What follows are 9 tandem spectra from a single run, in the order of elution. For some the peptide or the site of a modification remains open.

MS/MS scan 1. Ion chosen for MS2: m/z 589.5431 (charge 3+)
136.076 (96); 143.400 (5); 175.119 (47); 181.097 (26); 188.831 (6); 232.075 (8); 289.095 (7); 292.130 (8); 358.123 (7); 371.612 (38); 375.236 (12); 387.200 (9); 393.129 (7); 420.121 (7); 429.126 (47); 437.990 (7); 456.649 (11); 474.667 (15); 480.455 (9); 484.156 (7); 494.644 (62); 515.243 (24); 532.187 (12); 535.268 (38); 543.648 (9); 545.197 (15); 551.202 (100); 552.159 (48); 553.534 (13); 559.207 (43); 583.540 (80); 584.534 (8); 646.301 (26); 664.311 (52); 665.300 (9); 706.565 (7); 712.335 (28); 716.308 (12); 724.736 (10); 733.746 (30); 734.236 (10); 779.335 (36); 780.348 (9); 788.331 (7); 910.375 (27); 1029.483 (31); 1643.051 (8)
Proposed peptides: {"DGKNC[Carbamidomethyl]EDMDEC[Carbamidomethyl]SIR with a calcium ion in place of two protons (+37.947 Da) (unlocalised)": "90%"}
Ions assigned: y13^3+ 551.202; p-H2O^3+ 583.540; b8^2+ 494.644; y5 664.311; b9^2+ 552.159; y1 175.119; b7^2+ 429.126; y4 535.268; y6 779.335; y11^2+ 733.746; y7 910.375; y5-H2O 646.301; y3 375.236; y8^2+ 532.187; y11-H2O^2+ 724.736; b9-NH3^2+ 543.648; b7-H2O^2+ 420.121

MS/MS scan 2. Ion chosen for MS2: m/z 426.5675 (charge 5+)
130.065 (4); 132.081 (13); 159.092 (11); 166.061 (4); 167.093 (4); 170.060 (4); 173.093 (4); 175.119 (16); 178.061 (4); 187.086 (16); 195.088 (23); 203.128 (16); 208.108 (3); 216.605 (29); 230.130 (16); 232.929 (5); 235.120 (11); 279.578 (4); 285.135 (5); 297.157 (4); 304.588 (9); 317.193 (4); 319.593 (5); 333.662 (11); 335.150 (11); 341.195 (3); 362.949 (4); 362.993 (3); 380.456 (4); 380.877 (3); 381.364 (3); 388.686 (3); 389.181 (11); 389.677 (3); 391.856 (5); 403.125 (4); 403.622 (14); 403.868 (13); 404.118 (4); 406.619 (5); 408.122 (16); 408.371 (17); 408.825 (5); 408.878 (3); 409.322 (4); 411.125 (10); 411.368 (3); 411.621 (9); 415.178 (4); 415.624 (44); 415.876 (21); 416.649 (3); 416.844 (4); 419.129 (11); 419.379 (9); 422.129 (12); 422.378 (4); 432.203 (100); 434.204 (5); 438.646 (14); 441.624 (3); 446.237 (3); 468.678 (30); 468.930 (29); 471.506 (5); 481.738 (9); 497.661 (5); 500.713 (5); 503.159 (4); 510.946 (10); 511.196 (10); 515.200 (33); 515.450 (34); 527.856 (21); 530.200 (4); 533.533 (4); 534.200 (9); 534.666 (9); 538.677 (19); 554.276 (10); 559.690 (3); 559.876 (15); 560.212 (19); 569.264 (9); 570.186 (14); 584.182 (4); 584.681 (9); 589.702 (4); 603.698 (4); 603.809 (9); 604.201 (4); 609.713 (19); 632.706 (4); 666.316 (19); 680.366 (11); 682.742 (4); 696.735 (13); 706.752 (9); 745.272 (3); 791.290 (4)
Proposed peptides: {"AWGHPC[Carbamidomethyl]EMC[Carbamidomethyl]PAQPHPC[Carbamidomethyl]R and a calcium ion in place of two protons (+37.947 Da), position not fixed by the fragments": "90%"}
Ions assigned: y3 432.203; y3^2+ 216.605; y5 666.316; y13^3+ 13C 560.212; y1 175.119; a2 230.130; y13^3+ 559.876; b7^2+ 438.646; y5^2+ 333.662; y2 335.150; y6-NH3^2+ 389.181; immonium W 159.092; y8^2+ 481.738; y4 569.264; y4^2+ 285.135; internal PAQ 297.157; b9^2+ 584.182; y3-NH3 415.178; b10^2+ 632.706

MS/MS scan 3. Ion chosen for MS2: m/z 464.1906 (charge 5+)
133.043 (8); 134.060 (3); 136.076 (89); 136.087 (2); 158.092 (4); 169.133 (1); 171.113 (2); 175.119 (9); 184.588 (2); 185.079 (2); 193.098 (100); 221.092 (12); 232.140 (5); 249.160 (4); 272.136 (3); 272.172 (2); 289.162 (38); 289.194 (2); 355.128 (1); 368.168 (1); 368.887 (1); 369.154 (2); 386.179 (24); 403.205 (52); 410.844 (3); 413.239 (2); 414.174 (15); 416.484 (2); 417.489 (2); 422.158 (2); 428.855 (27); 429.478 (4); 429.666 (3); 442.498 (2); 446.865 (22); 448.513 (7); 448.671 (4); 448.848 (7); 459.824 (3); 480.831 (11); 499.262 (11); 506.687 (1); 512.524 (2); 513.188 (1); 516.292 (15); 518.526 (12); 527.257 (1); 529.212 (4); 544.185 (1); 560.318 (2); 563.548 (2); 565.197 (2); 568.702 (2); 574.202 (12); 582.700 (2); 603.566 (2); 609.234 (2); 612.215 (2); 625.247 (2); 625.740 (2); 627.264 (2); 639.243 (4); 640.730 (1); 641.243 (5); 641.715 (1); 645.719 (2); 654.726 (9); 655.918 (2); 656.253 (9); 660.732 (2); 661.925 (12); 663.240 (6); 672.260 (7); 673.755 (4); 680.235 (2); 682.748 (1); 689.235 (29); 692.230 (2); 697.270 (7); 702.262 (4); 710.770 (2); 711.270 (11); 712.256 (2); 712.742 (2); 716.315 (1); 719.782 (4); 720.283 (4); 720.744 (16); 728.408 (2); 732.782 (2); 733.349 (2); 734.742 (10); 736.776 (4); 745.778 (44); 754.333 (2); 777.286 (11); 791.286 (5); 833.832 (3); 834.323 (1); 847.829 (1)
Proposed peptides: {"GYIGTHC[Carbamidomethyl]GQPVC[Carbamidomethyl]ESGC[Carbamidomethyl]LNGGR, carrying a calcium ion in place of two protons (+37.947 Da) at an undetermined site": "90%"}
Ions assigned: a2 193.098; immonium Y 136.076; y4 403.205; y3 289.162; y4-NH3 386.179; y5 516.292; b2 221.092; y18^3+ 661.925; y10^2+ 574.202; y5-NH3 499.262; y1 175.119; immonium C(cam) 133.043; y12^2+ 672.260; y2 232.140; y1-NH3 158.092; y3-NH3 272.136; internal IG 171.113; y16^3+ 609.234; y10-H2O^2+ 565.197; y7 733.349; y7-NH3 716.315

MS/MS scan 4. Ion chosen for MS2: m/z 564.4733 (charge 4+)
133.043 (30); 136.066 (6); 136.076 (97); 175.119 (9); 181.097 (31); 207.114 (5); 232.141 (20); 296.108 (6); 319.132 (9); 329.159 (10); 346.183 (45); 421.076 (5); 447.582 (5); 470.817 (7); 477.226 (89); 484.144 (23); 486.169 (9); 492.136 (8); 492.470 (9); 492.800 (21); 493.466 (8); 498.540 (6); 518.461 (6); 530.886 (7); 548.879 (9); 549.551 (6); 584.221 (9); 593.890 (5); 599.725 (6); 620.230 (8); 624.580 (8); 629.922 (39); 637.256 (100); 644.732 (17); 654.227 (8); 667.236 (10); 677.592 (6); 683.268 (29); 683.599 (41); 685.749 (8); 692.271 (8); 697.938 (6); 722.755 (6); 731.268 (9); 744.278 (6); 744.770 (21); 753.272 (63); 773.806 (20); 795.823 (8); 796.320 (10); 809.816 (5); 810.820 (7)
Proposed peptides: {"YC[Carbamidomethyl]KDINEC[Carbamidomethyl]ETPGIC[Carbamidomethyl]MNGR + a calcium ion in place of two protons (+37.947 Da) (site open)": "40%", "something else": "60%"}
Ions assigned: y5 637.256; immonium Y 136.076; y4 477.226; b12^2+ 753.272; y3 346.183; immonium C(cam) 133.043; y2 232.141; y3-NH3 329.159; b10-H2O^2+ 667.236; y5^2+ 319.132; y1 175.119; y12^2+ 731.268; y5-NH3 620.230; y12-NH3^2+ 722.755; a2 296.108; y17^3+ 697.938; b13^2+ 809.816

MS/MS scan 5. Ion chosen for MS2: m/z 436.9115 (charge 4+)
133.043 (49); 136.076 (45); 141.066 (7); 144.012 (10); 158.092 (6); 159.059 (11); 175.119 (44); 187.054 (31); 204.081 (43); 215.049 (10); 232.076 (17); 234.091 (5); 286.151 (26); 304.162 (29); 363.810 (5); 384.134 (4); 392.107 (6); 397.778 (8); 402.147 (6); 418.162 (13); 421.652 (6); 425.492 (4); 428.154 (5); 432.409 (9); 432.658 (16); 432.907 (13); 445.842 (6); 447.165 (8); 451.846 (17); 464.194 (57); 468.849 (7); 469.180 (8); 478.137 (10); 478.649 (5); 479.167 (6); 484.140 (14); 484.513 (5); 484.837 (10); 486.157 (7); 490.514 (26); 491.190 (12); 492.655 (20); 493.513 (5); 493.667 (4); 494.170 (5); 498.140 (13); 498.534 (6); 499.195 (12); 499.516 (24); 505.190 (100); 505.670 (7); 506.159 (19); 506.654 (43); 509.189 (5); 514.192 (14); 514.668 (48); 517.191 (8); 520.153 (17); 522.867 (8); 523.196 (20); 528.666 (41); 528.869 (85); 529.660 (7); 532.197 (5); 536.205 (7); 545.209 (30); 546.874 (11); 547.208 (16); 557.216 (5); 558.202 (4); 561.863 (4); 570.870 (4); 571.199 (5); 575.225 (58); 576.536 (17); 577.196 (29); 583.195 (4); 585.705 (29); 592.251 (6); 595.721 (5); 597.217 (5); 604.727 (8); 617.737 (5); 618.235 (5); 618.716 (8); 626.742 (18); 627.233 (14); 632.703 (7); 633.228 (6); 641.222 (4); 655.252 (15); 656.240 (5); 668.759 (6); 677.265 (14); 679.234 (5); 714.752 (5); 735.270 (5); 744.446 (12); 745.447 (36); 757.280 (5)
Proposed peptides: unknown

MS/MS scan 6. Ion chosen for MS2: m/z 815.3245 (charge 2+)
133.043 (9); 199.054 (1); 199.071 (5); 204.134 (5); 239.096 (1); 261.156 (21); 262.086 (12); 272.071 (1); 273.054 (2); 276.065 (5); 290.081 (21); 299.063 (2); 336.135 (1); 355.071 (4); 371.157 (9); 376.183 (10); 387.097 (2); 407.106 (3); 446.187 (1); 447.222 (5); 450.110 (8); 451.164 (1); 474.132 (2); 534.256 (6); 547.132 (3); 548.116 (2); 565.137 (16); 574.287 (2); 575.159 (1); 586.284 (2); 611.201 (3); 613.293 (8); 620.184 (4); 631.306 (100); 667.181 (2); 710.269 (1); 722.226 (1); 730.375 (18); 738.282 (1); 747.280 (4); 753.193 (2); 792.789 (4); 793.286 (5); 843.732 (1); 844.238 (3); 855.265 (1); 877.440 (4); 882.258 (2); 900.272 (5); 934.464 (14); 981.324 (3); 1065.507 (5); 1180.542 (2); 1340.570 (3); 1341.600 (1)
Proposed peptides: {"C[Carbamidomethyl]EC[Carbamidomethyl]DMGFVPSADGK[Carbamidomethyl]": "70%", "something else": "30%"}
Ions assigned: y6 631.306; y2 261.156; b2 290.081; y7 730.375; b4 565.137; y9 934.464; a2 262.086; y3 376.183; internal PSAD 371.157; a1 133.043; b3 450.110; y6-H2O 613.293; y5 534.256; internal C[Carbamidomethyl]D 276.065; y10 1065.507; y1 204.134; b7 900.272; y4 447.222; y8 877.440; y12 1340.570; b4-H2O 547.132; b8-H2O 981.324; internal C[Carbamidomethyl]DM 407.106; b7-H2O 882.258; y11 1180.542; b6 753.193; internal DMGF 451.164; b2-H2O 272.071; internal MGF 336.135

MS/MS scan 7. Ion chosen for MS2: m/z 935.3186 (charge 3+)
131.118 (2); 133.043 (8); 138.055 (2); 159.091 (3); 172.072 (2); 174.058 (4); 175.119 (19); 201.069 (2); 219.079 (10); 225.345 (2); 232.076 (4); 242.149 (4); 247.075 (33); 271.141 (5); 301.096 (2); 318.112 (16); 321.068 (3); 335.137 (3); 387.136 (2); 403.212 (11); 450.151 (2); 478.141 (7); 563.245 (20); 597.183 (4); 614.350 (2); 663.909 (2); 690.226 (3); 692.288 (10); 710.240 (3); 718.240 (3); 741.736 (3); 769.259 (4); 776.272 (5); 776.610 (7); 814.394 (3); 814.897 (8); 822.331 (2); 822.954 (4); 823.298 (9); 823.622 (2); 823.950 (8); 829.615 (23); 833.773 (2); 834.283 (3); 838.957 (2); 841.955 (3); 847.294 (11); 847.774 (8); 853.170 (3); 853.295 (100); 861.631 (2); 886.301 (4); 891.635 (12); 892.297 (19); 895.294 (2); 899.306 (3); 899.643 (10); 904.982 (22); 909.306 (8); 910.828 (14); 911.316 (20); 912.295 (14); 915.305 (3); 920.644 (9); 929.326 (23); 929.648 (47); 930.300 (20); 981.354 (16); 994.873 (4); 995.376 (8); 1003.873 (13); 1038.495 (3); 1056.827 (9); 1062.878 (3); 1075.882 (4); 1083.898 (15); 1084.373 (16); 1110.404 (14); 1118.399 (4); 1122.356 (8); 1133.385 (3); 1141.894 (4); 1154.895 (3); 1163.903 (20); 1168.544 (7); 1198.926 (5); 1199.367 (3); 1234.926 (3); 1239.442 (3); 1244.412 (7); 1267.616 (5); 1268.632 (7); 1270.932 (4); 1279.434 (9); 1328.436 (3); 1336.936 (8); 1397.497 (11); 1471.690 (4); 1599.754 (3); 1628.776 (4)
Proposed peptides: {"MDAC[Carbamidomethyl]C[Carbamidomethyl]C[Carbamidomethyl]SVGAAWGTEEC[Carbamidomethyl]EEC[Carbamidomethyl]PMR with a calcium ion in place of two protons (+37.947 Da) (unlocalised)": "90%"}
Ions assigned: y21^3+ 853.295; p-NH3^3+ 929.648; b2 247.075; p-H2O^3+ 929.326; y20^3+ 829.615; y4 563.245; y19^2+ 1163.903; y1 175.119; y7 981.354; b3 318.112; y18^2+ 1083.898; y15^2+ 910.828; y8 1110.404; y17^2+ 1003.873; y22^3+ 891.635; y3 403.212; y5 692.288; a2 219.079; y21^2+ 1279.434; y22^2+ 1336.936; immonium C(cam) 133.043; y17-H2O^2+ 13C 995.376; b4 478.141; y21-NH3^2+ 1270.932; y17-H2O^2+ 994.873; immonium W 159.091; y11^2+ 718.240; y22-NH3^2+ 1328.436; y20-H2O^2+ 1234.926; y19-H2O^2+ 1154.895; a4 450.151; internal EC[Carbamidomethyl]P 387.136

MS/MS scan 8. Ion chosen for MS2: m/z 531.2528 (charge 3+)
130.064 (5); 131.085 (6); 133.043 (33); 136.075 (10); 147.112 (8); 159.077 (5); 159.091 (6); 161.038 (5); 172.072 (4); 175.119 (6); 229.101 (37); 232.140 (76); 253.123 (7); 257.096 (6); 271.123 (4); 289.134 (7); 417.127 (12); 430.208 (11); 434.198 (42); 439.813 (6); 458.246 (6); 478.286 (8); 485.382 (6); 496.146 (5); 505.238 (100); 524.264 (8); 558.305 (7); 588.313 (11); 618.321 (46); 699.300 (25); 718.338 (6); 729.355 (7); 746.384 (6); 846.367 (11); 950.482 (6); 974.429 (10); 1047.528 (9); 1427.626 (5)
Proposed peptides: {"C[Pyro-carbamidomethyl]IC[Carbamidomethyl]KPGFQLASDGR": "75%", "something else": "25%"}
Ions assigned: y5 505.238; y2 232.140; y6 618.321; y4 434.198; a2 229.101; immonium C(cam) 133.043; b6 699.300; b3 417.127; b7 846.367; y11^2+ 588.313; internal PGFQ 430.208; b8 974.429; y10 1047.528; y10^2+ 524.264; internal C[Carbamidomethyl]K 289.134; y7-NH3 729.355; y5^2+ 253.123; y7 746.384; y9 950.482; y1 175.119; b2 257.096; internal AS 159.077

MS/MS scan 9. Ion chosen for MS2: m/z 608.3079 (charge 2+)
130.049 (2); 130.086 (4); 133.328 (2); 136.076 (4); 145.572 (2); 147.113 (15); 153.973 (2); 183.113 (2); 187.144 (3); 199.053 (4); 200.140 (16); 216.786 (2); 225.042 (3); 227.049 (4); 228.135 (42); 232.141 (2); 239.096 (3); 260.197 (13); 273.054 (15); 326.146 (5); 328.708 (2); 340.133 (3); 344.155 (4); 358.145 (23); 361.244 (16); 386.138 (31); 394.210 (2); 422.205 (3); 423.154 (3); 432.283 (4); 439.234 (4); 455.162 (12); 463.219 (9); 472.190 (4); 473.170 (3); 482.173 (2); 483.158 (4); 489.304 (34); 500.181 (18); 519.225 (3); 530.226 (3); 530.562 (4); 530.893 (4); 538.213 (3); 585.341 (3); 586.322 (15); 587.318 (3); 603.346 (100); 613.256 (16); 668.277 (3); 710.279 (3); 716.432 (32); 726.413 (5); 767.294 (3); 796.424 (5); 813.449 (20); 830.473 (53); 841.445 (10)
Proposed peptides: {"C[Pyro-carbamidomethyl]EININGATLK": "75%", "something else": "25%"}
Ions assigned: y6 603.346; y8 830.473; internal IN 228.135; y5 489.304; y7 716.432; b3 386.138; a3 358.145; y8-NH3 813.449; b4 500.181; y3 361.244; internal IN-CO 200.140; b2 273.054; y6-NH3 586.322; y1 147.113; y2 260.197; internal NGAT 344.155; b4-NH3 483.158; y4 432.283; y1-NH3 130.086; y6-H2O 585.341; b6-NH3 710.279; b4-H2O 482.173

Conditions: Organism of origin: Homo sapiens. Sample details: strain: HEK293T; material: recombinant protein purified from conditioned medium; genotype: wild type; protein: FBN1 N-terminal fragment. Proteins were proteolysed with trypsin. For these measurements the instrument was Q Exactive and fragmentation was done by HCD.